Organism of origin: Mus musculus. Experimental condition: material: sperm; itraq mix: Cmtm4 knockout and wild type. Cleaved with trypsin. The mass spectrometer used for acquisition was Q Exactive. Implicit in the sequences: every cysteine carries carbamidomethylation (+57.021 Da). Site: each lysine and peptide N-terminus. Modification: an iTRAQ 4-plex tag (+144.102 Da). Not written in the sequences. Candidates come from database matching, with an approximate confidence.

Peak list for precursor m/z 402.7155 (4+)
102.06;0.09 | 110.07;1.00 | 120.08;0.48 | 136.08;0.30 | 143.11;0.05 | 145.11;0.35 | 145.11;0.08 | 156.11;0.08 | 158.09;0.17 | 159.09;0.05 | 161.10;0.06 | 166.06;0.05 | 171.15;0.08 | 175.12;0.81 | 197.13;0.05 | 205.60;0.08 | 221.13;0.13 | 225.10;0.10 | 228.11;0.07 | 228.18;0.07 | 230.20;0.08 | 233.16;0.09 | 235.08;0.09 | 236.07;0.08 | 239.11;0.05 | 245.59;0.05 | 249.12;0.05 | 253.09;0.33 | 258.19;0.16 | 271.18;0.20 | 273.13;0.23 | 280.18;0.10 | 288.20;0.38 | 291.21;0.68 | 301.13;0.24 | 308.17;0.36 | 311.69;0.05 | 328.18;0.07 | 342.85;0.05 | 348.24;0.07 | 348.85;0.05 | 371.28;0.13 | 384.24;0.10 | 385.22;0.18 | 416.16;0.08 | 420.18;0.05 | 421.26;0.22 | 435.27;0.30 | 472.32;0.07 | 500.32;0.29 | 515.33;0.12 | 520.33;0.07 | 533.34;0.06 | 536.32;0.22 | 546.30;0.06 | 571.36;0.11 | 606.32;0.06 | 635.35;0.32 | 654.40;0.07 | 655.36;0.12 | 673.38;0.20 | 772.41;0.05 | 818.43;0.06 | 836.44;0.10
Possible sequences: {"YLVDHYHTFLR": 0.99}
Formula: C74[13C]3H110N19[15N]O18 | Calculated monoisotopic mass: 1606.8378 Da | Precursor error: -3.0 ppm | Explained intensity: 67% | Bonds covered: 10 of 10 | From protein: Transmembrane protein 254 (Tmem254, P0DN89) | Taxon: Mus musculus | Order not shown by the fragments: none
Fragment matches:
110.07: Imm-H
175.12: y(1)
120.08: Imm-F
288.20: y(2)
308.17: b(1)
145.11: cleaved tag
253.09: DH internal
635.35: b(4)
435.27: y(3)
136.08: Imm-Y
301.13: HY internal
273.13: HY-CO internal
421.26: b(2)
536.32: y(4)
673.38: y(5)
271.18: y(2)-NH3
158.09: y(1)-NH3
221.13: TF-CO internal
655.36: y(5)-H2O
225.10: DH-CO internal
836.44: y(6)
280.18: a(1)
416.16: DHY internal
520.33: b(3)
328.18: y(5)-H2O²⁺
818.43: y(6)-H2O
239.11: HT internal
772.41: b(5)
249.12: TF internal